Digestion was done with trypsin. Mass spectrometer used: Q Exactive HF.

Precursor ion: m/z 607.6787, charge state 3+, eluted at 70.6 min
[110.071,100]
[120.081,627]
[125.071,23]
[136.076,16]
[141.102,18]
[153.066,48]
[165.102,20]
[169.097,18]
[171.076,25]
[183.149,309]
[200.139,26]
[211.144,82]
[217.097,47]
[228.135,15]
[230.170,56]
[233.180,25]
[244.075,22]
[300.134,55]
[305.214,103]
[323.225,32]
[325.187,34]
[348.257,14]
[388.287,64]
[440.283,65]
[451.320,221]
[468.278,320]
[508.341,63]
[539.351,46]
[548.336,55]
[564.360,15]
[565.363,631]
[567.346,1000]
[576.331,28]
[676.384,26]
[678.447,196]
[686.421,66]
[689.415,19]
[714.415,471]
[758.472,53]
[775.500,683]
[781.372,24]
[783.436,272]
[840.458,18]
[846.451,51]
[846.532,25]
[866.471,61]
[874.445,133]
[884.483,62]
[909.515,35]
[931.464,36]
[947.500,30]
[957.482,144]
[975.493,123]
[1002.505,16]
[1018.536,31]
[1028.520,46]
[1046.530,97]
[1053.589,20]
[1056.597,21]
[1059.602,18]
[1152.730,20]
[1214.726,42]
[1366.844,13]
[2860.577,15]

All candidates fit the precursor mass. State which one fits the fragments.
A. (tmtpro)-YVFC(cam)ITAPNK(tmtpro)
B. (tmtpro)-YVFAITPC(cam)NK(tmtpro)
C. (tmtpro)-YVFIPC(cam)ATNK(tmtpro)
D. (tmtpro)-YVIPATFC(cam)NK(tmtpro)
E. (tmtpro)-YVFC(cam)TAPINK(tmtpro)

Answer: E

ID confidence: firm, 99%
Identified fragments: 567.35 [b2]; 775.50 [y4]; 565.36 [y2]; 120.08 [imm(F)]; 714.42 [b3]; 468.28 [b1]; 183.15 [int PI-CO]; 451.32 [y1]; 678.45 [y3]; 957.48 [b5-H2O]; 874.45 [b4]; 975.49 [b5]; 305.21 [tag ion]; 1046.53 [b6]; 211.14 [int PI]; 686.42 [a3]; 440.28 [a1]; 548.34 [y2-NH3]; 758.47 [y4-NH3]; 846.45 [a4]; 539.35 [a2]; 1028.52 [b6-H2O]; 325.19 [int PIN]; 1018.54 [a6]; 947.50 [a5]; 200.14 [int IN-CO]; 846.53 [y5]; 169.10 [int AP]; 141.10 [int AP-CO]; 136.08 [imm(Y)]; 228.14 [int IN]